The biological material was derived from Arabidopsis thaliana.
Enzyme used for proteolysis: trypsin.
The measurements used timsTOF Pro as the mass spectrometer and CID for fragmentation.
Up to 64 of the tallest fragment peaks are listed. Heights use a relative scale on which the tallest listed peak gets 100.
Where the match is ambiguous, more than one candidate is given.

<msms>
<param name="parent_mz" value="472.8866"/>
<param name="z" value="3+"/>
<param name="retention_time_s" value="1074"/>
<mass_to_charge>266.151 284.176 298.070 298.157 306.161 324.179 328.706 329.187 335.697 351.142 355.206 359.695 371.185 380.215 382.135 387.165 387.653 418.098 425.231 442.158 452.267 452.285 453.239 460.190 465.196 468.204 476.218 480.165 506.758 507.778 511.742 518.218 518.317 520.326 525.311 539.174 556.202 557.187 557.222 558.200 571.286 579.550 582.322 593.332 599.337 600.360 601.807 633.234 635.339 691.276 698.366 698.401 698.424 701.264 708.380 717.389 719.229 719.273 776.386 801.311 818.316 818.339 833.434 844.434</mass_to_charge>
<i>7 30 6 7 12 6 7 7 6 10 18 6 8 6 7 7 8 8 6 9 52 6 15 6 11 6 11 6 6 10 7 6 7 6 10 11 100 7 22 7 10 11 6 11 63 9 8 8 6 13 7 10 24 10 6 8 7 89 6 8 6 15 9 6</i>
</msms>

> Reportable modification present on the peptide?
Yep: carbamidomethylation on C4.

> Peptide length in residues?
The peptide is 12 residues long.

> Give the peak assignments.
284.176 y2 +HK, 355.206 y3 +A, 452.267 y4 +P, 599.337 y5 +F, 698.401 y6 +V, 442.158 b4, 556.202 b5 +N, 719.273 b6 +Y, 818.316 b7 +V, 844.434 y7-NH3, 539.174 b5-NH3, 701.264 b6-H2O, 801.311 b7-NH3, 306.161 internal PAH

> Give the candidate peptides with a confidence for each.
HGSC(cam)NYVFPAHK [near certain, 99%]

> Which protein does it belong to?
Defensin-like protein 13 (PDF1.1, P30224), residues 62 to 73 (not unique: other genes encoding it, 6).

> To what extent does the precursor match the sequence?
Calc. m/z 472.8874, error -1.8 ppm.